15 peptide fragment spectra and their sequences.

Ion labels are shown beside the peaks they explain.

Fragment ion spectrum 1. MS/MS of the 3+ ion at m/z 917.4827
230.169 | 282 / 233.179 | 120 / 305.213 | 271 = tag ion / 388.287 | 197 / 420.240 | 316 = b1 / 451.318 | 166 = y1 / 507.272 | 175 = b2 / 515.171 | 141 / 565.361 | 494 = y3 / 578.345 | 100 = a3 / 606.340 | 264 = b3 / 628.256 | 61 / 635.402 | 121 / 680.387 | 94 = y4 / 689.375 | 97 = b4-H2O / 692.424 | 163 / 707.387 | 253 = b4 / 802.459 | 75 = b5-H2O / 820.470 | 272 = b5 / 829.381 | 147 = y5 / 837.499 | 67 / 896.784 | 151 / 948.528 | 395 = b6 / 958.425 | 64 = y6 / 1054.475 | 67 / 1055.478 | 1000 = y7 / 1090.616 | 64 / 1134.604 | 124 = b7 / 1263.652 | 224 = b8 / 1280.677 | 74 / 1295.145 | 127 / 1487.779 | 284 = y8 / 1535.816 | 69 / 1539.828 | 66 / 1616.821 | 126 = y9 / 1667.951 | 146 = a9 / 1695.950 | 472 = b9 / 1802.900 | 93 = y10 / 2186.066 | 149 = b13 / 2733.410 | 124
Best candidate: [+304.2071]-DSVTLQWEK[+304.2071]PEC[+45.9877]DGGK[+304.2071], 90%

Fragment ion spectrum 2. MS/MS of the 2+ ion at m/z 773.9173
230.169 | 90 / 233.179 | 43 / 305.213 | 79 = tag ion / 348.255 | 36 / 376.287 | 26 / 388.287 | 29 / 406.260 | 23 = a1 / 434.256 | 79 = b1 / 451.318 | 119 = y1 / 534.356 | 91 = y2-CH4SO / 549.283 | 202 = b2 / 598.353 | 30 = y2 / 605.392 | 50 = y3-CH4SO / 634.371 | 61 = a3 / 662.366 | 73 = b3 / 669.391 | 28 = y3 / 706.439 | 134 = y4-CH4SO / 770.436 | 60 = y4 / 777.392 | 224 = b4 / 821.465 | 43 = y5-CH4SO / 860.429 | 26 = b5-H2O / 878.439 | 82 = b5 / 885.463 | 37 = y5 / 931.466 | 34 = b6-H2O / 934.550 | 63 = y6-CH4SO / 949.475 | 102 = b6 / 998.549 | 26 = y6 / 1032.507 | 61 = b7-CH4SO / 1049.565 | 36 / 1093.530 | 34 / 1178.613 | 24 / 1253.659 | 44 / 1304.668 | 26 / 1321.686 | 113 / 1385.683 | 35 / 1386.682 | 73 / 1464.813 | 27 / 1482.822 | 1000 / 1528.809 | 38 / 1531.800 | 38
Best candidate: (tmtpro)-EDIDTAM(ox)K(tmtpro), 99%

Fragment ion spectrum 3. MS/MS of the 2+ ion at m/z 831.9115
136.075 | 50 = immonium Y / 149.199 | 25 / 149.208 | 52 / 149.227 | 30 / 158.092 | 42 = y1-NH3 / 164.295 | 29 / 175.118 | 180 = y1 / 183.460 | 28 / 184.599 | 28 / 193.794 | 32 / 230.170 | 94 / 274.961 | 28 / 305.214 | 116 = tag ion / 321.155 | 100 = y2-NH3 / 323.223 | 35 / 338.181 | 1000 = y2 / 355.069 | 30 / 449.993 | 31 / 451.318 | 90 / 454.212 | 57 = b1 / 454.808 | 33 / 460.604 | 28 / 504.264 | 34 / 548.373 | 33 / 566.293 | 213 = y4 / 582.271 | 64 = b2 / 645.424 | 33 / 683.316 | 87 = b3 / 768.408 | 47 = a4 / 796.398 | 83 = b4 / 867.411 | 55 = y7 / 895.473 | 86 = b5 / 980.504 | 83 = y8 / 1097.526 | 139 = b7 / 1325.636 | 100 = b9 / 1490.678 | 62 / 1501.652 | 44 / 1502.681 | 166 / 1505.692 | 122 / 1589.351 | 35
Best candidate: [+304.2071]-C[+45.9877]QTLVSDIDYR, 90%

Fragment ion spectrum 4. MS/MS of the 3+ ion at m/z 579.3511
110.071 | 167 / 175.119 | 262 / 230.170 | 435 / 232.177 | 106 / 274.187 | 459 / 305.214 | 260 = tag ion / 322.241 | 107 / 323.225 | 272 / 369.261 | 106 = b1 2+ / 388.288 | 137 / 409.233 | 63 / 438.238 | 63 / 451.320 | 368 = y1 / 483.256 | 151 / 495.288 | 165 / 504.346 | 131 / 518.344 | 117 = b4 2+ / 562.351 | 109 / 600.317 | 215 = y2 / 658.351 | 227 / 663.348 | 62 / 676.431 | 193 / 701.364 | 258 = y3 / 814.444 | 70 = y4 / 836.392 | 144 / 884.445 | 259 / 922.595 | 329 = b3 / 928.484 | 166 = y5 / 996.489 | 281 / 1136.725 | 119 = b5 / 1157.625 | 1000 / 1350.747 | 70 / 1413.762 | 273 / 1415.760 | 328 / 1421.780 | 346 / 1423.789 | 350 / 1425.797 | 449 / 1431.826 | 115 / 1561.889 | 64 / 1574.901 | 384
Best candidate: [+304.2071]-K[+304.2071]ANLTC[+45.9877]K[+304.2071], 90%

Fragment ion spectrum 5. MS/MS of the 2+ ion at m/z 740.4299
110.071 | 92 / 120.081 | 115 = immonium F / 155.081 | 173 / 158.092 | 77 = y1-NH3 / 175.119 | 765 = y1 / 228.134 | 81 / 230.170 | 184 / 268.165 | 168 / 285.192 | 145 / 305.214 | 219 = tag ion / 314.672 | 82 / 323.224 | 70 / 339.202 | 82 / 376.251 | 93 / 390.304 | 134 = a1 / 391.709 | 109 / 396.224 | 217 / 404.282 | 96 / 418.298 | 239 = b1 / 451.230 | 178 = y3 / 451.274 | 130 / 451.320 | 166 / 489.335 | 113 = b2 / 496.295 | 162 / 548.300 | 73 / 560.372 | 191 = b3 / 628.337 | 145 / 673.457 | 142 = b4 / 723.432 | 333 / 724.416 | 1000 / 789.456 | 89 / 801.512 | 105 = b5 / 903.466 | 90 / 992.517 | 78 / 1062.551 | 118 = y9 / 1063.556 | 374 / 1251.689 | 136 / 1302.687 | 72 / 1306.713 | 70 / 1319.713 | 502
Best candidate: (tmtpro)-IAALQVEFER, 99%

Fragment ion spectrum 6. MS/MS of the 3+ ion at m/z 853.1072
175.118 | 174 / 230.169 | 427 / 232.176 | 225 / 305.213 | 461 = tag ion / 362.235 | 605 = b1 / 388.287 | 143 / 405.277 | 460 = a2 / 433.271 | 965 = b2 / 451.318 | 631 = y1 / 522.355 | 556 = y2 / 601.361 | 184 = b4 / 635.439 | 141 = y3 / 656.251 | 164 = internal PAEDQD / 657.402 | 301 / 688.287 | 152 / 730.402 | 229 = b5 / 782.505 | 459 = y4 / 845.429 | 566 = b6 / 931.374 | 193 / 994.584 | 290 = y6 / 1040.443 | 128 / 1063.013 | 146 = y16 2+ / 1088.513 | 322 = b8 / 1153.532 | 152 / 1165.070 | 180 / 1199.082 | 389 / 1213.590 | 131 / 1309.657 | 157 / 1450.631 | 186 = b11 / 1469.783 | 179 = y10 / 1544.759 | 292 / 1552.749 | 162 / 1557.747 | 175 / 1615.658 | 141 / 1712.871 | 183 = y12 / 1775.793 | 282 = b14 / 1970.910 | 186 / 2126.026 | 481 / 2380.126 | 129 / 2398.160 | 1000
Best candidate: [+304.2071]-GAPAEDQDC[+45.9877]GRLPDFIAK[+304.2071], 90%

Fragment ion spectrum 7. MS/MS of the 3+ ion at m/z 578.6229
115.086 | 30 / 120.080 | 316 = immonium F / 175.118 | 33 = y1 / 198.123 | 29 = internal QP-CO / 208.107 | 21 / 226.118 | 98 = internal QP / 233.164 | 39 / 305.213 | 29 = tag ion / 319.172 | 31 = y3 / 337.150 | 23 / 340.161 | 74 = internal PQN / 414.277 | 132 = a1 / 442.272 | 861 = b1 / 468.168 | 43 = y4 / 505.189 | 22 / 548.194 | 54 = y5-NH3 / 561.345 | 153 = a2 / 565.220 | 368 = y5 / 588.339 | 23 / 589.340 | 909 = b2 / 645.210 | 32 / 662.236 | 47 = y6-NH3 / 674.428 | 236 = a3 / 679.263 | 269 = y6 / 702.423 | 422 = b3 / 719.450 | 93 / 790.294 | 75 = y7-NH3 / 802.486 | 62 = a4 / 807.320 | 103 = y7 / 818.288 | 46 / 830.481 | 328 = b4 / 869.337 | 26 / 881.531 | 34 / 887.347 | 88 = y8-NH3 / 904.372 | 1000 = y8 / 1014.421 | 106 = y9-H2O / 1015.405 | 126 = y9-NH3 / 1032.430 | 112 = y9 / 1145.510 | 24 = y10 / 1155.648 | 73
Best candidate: [+304.2071]-HFIQPQNPC[+45.9877]GSR, 90%

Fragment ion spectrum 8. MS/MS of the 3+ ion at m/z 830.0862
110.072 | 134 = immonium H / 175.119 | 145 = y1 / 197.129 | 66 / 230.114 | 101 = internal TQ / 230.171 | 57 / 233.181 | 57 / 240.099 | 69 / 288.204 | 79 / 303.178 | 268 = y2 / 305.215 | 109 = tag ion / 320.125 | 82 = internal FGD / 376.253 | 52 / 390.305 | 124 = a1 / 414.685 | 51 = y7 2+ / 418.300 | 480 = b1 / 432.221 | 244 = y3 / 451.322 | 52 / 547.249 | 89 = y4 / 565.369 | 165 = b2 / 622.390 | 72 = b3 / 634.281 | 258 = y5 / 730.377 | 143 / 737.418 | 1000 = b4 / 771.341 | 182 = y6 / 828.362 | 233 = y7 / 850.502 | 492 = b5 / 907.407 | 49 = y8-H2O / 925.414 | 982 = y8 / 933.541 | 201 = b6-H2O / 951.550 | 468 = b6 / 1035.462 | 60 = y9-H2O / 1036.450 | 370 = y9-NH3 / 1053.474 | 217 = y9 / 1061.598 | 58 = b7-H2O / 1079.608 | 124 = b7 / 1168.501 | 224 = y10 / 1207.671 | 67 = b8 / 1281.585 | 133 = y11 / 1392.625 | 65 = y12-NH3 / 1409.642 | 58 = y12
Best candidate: (tmtpro)-IFGDLTQQLDQPGHSDEQR, 99%

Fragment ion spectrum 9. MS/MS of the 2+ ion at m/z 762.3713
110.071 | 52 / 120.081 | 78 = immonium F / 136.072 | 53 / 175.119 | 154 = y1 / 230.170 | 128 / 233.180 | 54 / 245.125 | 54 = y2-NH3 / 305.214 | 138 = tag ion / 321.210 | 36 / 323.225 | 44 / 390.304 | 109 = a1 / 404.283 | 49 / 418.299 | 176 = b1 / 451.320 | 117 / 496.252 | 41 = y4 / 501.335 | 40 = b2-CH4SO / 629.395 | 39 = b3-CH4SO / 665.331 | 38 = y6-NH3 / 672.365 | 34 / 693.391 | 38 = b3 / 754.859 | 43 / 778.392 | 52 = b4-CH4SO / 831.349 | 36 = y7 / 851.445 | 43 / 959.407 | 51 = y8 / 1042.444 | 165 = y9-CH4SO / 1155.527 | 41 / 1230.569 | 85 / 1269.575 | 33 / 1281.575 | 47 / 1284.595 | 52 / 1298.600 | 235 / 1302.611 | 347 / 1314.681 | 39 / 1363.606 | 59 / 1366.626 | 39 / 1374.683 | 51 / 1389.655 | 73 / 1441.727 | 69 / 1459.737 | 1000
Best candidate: [+304.2071]-LM[+15.9949]QC[+45.9877]VSSFSR, 90%

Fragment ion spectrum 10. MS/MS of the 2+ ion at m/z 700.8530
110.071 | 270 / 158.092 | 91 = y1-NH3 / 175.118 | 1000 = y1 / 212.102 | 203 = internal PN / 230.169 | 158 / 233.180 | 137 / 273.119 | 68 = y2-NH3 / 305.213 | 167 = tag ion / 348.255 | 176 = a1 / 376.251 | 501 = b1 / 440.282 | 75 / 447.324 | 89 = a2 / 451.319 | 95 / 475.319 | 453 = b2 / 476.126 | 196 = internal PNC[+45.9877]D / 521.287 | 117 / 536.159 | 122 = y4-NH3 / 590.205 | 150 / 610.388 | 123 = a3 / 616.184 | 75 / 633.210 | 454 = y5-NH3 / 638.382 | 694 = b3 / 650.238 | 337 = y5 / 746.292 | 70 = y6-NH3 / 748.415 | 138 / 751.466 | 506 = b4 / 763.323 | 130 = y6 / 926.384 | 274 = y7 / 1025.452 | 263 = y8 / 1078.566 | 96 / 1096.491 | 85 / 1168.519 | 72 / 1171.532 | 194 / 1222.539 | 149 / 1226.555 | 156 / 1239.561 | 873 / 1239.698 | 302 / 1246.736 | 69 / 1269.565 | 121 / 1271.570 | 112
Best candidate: [+304.2071]-AVYLPNC[+45.9877]DR, 90%

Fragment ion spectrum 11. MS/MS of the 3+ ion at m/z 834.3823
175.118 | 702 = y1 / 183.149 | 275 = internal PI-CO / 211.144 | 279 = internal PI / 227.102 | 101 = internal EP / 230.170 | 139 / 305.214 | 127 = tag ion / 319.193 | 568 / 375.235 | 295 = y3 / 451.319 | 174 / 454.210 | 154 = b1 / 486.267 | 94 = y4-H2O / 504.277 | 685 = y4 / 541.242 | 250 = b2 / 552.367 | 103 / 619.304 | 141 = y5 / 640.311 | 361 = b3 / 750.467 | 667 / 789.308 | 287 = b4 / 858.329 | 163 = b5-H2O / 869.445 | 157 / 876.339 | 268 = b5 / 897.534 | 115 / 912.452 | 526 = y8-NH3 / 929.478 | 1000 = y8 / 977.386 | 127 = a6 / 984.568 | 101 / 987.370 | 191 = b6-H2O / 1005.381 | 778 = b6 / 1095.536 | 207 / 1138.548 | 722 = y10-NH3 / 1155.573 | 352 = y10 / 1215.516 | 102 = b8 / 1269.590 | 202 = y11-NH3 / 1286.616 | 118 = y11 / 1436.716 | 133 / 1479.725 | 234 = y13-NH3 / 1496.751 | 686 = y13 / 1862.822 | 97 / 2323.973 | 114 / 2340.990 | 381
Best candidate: [+304.2071]-C[+45.9877]SVC[+45.9877]SEPIMPEPGRDETVR, 90%

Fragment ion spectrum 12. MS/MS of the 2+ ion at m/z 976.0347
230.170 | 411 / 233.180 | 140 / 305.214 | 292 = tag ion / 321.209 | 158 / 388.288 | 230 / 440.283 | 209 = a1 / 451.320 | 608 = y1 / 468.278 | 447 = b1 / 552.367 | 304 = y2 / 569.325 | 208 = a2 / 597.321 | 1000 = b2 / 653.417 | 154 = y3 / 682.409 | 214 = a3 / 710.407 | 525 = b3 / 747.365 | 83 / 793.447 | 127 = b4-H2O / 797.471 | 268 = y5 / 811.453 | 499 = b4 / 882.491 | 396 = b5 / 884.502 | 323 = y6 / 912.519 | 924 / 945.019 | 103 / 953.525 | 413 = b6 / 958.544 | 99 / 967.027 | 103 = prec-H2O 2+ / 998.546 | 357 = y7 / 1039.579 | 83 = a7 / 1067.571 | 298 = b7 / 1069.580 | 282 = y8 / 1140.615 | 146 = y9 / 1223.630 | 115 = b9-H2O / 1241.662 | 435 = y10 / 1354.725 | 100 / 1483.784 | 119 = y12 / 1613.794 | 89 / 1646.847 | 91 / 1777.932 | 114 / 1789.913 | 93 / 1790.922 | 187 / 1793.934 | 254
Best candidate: (tmtpro)-YEITAANSSGTTK(tmtpro), 99%

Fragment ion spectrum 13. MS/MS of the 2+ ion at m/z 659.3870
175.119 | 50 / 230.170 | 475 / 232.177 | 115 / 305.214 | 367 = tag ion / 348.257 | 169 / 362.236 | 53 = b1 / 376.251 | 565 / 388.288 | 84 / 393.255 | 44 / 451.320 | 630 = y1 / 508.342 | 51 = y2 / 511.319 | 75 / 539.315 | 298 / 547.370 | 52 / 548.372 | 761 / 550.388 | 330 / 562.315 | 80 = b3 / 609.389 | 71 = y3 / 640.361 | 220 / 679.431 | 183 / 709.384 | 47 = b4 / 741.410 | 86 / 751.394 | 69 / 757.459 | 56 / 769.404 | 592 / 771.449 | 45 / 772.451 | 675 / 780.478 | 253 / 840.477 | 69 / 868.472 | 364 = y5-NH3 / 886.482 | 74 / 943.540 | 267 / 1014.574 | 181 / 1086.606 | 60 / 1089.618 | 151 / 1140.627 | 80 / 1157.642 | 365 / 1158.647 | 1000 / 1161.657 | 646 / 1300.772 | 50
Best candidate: (tmtpro)-GAEFTGK(tmtpro), 90%

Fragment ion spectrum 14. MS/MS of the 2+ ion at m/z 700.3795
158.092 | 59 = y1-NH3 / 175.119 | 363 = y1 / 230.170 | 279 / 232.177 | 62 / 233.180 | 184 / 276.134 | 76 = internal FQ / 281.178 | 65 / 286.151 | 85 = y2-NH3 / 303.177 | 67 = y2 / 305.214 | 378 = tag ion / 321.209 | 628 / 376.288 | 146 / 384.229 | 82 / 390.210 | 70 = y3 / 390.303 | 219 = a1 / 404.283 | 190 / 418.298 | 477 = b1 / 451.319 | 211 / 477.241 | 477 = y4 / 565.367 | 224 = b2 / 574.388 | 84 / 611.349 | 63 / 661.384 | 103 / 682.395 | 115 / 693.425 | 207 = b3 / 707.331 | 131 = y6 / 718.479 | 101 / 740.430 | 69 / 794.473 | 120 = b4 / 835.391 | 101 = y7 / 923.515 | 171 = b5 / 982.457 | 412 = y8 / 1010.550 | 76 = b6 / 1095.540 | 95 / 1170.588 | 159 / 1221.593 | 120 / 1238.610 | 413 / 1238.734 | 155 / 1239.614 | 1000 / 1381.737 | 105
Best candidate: (tmtpro)-LFQTESSQR, 99%

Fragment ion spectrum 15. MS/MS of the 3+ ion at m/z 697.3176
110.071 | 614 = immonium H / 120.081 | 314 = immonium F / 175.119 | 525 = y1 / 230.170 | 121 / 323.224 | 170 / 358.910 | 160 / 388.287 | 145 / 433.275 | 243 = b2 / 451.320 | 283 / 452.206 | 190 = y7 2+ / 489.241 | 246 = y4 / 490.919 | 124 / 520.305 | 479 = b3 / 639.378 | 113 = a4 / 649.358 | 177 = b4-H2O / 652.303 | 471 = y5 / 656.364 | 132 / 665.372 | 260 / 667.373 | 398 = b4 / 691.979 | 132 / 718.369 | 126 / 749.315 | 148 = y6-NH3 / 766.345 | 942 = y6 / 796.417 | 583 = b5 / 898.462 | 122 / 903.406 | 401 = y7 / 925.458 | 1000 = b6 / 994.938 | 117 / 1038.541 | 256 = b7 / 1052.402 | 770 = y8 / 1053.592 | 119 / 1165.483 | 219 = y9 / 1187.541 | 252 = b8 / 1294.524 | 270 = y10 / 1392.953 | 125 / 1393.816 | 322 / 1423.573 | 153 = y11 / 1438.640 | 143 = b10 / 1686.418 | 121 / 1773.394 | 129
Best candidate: [+304.2071]-GASFEELC[+45.9877]HNYAQDR, 90%

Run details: Sample origin: Mus musculus. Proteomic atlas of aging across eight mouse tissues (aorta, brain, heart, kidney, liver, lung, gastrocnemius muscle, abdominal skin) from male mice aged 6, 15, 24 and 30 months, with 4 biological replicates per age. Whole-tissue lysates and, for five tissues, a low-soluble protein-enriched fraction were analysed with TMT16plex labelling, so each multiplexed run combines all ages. Proteins were cut into peptides with trypsin. The instrument used was Orbitrap Fusion Lumos.